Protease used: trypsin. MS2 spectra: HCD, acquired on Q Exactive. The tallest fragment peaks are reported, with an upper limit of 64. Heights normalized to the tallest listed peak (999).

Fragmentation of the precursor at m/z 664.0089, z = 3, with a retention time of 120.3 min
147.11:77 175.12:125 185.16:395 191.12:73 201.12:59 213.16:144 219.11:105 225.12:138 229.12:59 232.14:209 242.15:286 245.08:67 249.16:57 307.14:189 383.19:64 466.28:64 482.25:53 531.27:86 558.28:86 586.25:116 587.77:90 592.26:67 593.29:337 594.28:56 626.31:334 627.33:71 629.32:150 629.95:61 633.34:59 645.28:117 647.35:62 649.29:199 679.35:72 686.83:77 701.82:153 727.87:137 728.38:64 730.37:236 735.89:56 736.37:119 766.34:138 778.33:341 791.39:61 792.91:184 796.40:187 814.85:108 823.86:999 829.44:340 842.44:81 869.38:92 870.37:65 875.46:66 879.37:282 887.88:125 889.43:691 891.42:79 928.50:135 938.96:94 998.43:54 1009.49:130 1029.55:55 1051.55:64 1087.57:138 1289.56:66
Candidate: IVGEHNRPPDLELNVC[Carbamidomethyl]K, 99%
Modifications: carbamidomethylation on C16
Formula: C85H140N26O27S
Calculated monoisotopic mass: 1989.0102 Da
Error: -2.7 ppm
Intensity explained: 33%
Bond coverage: 10 of 16
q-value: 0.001
Observed mass: 1989.005 Da
Peptide ends: one end was not made by the enzyme
Residues whose order the peaks leave open: G3-E4, N6-D10, L11-E12
Peak labels: y1 = 147.11, a2 = 185.16, b2 = 213.16, y2 = 307.14, b10^2 = 558.28, y15^3 = 593.29, y16^3 = 626.31, y5 = 633.34, b12^2 = 679.35, y12^2 = 727.87, b13^2 = 735.89, b14^2 = 792.91, y13^2 = 796.40, b15^2 = 842.44, y7 = 875.46, y15^2 = 889.43, y16^2 = 938.96